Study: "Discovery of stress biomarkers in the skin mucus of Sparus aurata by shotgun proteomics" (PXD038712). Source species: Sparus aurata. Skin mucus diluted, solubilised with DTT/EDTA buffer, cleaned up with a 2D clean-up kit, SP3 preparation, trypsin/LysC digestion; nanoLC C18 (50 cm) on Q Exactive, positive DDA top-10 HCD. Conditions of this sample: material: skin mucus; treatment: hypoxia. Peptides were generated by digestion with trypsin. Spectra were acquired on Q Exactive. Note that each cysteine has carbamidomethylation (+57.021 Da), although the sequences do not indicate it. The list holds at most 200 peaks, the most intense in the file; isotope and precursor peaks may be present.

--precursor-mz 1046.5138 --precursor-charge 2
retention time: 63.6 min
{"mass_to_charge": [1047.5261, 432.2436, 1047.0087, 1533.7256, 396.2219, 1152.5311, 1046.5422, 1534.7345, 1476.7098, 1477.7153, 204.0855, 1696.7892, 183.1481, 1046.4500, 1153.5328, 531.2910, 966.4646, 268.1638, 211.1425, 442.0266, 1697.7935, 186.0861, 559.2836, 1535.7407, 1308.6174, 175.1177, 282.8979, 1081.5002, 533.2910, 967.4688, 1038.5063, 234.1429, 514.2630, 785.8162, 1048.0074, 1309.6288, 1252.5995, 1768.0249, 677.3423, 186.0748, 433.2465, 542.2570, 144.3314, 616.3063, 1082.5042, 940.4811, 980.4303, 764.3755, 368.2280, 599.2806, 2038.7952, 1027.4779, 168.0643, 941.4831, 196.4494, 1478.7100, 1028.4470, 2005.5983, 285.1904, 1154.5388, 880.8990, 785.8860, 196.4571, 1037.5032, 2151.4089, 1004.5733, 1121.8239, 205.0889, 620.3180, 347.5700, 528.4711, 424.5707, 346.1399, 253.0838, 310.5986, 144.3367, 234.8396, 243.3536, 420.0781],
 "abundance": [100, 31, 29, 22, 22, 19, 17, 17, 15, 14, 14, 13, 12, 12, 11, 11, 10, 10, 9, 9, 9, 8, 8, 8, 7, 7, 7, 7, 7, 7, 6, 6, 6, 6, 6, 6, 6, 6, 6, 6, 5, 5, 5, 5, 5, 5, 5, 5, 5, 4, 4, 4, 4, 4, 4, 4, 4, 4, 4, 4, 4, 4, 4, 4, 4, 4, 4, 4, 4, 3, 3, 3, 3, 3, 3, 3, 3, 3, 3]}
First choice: PLGQYGPAGVADTTSGSTPTSK
Confidence: confident
Also possible: n/a
Mods: none
Monoisotopic mass: 2091.0120 Da
Share of listed intensity explained: 51%
Backbone bonds with an ion: 15 of 21
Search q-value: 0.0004
Labelled peaks:
183.1481 → a2
186.0861 → internal GQ
211.1425 → b2
234.1429 → y2
268.1638 → b3
368.2280 → a4
396.2219 → b4
432.2436 → y4
433.2465 → y4 iso1
531.2910 → a5
533.2910 → y5
542.2570 → b5-NH3
559.2836 → b5
599.2806 → b6-NH3
616.3063 → b6
620.3180 → y6
677.3423 → y7
764.3755 → y8
940.4811 → b10
941.4831 → b10 iso1
966.4646 → y10
967.4688 → y10 iso1
1037.5032 → parent-H2O++
1081.5002 → y11
1082.5042 → y11 iso1
1152.5311 → y12
1153.5328 → y12 iso1
1154.5388 → y12 iso2
1308.6174 → y14
1309.6288 → y14 iso1
1476.7098 → y16
1477.7153 → y16 iso1
1478.7100 → y16 iso2
1533.7256 → y17
1534.7345 → y17 iso1
1535.7407 → y17 iso2
1696.7892 → y18
1697.7935 → y18 iso1